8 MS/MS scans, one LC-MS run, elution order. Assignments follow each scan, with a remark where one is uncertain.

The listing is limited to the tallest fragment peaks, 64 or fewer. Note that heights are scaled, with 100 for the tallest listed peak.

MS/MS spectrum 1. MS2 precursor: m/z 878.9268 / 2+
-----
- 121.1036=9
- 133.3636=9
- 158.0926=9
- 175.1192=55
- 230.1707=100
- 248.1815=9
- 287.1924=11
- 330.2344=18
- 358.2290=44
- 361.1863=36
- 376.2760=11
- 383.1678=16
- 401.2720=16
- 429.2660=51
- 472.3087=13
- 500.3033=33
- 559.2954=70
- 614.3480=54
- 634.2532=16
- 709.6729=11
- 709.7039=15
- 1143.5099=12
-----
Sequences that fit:
- (+229.16)-GAAANPENEDQQQR (prob. 90%)
Mass error: +2.9 ppm; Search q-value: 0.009
Peak assignments: 158.0926 is y1-NH3+; 175.1192 is y1+; 230.1707 is cleaved tag; 287.1924 is b1+; 330.2344 is a2+; 358.2290 is b2+; 401.2720 is a3+; 429.2660 is b3+; 472.3087 is a4+; 500.3033 is b4+; 559.2954 is y4+; 614.3480 is b5+; 1143.5099 is y9+

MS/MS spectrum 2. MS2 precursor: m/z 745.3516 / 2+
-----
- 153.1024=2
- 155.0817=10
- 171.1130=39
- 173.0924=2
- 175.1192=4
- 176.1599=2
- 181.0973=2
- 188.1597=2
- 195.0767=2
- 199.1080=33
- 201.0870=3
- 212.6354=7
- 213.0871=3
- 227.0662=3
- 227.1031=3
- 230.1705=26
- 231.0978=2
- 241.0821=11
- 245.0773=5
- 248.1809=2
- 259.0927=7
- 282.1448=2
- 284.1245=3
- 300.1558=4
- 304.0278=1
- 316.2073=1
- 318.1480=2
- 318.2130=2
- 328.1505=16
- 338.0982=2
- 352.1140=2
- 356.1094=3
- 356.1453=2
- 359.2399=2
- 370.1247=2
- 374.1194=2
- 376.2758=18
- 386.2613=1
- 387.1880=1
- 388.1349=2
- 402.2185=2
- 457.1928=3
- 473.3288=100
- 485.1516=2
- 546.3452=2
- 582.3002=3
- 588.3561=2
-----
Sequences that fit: unknown

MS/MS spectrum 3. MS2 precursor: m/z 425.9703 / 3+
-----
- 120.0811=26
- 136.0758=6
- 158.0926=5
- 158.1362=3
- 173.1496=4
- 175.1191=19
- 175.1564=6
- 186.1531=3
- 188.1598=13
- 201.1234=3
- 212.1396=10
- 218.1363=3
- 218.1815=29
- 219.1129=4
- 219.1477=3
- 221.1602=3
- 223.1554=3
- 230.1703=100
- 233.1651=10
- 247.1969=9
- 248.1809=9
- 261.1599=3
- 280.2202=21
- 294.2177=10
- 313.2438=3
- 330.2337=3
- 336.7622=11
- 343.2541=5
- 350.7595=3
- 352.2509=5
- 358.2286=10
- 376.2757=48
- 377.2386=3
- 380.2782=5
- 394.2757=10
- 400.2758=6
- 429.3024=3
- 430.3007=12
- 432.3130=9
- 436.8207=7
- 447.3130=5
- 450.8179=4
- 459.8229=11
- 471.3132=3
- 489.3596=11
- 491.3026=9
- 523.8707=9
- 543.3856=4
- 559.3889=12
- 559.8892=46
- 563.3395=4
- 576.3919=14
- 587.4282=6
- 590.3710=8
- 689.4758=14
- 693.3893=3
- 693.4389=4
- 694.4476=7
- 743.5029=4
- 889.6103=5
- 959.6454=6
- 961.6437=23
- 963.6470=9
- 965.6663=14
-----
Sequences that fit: unassigned

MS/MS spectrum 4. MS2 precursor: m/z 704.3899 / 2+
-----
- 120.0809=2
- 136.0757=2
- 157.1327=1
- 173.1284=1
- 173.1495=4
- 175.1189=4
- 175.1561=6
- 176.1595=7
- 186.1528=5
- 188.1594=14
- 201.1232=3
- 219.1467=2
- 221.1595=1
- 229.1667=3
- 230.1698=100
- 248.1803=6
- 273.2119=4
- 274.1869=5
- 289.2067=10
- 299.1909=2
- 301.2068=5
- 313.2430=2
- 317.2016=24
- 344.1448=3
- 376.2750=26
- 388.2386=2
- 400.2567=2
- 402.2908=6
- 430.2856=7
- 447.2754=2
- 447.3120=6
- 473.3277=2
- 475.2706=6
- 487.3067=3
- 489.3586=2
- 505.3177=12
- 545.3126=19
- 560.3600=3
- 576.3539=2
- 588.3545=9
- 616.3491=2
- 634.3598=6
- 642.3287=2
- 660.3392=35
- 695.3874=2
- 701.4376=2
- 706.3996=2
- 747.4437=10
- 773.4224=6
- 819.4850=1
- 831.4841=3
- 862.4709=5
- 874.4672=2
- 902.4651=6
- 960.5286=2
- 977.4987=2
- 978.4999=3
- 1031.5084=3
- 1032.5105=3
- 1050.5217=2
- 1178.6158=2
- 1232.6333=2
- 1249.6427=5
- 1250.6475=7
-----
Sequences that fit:
- (+229.16)-SIDDLEEK(+229.16) as its M+1 isotope (prob. 90%)
Peak assignments: 230.1698 is cleaved tag; 289.2067 is a1+; 317.2016 is b1+; 344.1448 is IDD internal; 376.2750 is y1+; 402.2908 is a2+; 430.2856 is b2+; 487.3067 is y2-H2O+; 505.3177 is y2+; 545.3126 is b3+; 616.3491 is y3-H2O+; 634.3598 is y3+; 642.3287 is b4-H2O+; 660.3392 is b4+; 747.4437 is y4+; 773.4224 is b5+; 862.4709 is y5+; 874.4672 is a6+; 902.4651 is b6+; 977.4987 is y6+; 978.4999 is y6+ 13C; 1031.5084 is b7+; 1032.5105 is b7+ 13C
Further peaks fit a co-eluting peptide: (+229.16)-ASSLIEEAK(+229.16) [z=2] - 388.2386 is b2+; 447.3120 is y2+; 475.2706 is b3+; 576.3539 is y3+; 588.3545 is b4+; 701.4376 is b5+

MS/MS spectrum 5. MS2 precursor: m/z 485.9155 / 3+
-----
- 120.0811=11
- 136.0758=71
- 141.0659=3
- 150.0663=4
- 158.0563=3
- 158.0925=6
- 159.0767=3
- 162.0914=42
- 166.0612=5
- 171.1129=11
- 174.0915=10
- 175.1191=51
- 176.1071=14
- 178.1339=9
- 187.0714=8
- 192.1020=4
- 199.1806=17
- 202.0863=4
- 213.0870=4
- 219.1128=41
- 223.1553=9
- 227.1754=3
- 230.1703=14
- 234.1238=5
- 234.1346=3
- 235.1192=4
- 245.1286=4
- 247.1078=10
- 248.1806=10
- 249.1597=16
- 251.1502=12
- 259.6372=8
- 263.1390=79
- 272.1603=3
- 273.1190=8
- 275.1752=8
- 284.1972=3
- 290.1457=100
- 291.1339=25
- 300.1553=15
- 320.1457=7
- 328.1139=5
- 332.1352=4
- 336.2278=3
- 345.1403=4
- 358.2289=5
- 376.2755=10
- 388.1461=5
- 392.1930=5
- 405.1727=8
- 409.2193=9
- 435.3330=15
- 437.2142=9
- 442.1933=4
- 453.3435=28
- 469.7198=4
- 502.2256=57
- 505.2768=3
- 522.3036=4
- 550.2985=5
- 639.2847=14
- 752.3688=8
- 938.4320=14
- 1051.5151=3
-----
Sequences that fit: unknown

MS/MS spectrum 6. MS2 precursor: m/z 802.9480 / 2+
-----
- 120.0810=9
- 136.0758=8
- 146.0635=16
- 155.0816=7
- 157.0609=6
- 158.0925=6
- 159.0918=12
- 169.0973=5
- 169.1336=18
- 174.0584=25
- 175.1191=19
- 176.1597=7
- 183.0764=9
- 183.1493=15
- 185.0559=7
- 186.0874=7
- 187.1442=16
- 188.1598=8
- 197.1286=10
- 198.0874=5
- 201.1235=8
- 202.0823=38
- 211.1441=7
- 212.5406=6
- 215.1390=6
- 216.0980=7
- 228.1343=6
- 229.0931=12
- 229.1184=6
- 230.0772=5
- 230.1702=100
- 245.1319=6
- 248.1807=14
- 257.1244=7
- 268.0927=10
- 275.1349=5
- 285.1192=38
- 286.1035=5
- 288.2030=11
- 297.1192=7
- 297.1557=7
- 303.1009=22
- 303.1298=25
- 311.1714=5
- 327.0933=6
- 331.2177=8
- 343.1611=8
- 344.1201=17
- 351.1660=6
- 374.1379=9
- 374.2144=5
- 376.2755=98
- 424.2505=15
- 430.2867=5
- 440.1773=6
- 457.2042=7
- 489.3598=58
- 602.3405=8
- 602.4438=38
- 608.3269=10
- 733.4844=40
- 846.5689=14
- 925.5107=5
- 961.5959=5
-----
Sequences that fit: unidentified

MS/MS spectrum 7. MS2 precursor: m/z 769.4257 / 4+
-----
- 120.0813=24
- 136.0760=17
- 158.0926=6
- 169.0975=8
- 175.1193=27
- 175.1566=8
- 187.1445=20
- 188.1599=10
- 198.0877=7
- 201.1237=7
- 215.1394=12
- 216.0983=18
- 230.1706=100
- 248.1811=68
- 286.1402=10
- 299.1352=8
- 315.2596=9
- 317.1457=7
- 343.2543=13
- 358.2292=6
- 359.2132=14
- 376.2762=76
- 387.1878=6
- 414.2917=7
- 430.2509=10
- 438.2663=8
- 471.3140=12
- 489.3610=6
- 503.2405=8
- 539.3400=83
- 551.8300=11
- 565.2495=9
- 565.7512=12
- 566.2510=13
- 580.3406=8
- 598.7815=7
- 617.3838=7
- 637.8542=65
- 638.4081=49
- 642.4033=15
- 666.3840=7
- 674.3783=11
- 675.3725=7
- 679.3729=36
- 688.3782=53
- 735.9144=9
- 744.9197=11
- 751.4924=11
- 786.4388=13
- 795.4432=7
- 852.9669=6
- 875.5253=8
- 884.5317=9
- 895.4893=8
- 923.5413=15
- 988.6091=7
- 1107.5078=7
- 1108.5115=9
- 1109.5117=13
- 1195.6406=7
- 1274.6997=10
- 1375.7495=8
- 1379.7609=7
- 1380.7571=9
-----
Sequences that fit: no peptide assigned

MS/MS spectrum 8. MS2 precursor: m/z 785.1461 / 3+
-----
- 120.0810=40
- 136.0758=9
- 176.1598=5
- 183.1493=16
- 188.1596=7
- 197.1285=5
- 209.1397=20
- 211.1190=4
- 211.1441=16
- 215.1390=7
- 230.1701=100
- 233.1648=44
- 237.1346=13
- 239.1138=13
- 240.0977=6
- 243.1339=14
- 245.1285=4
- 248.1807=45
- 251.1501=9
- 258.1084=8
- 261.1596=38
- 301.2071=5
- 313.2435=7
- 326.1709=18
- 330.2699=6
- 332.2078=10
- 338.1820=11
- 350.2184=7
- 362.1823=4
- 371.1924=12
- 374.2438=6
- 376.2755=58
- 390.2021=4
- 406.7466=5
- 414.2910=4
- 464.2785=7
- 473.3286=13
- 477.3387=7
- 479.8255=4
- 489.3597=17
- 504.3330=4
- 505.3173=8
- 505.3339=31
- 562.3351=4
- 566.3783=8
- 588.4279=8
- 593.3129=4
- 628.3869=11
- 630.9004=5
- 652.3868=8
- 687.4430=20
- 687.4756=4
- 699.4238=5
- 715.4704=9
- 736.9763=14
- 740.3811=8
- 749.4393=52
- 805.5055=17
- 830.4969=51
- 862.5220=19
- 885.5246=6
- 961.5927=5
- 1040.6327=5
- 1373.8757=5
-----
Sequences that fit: none found

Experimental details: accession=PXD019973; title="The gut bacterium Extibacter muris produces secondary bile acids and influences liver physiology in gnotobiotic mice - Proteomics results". Derived from Mus musculus. Mice were colonized from birth with the minimal microbiota Oligo-MM with or without Extibacter muris and fed a low-fat or high-fat diet for eight weeks. Liver proteomes were measured by TMT-labelled untargeted proteomics to assess the effect of E. muris colonization. Recorded for this sample: material: liver. The proteins had been digested by trypsin. Spectra were acquired on Q Exactive HF.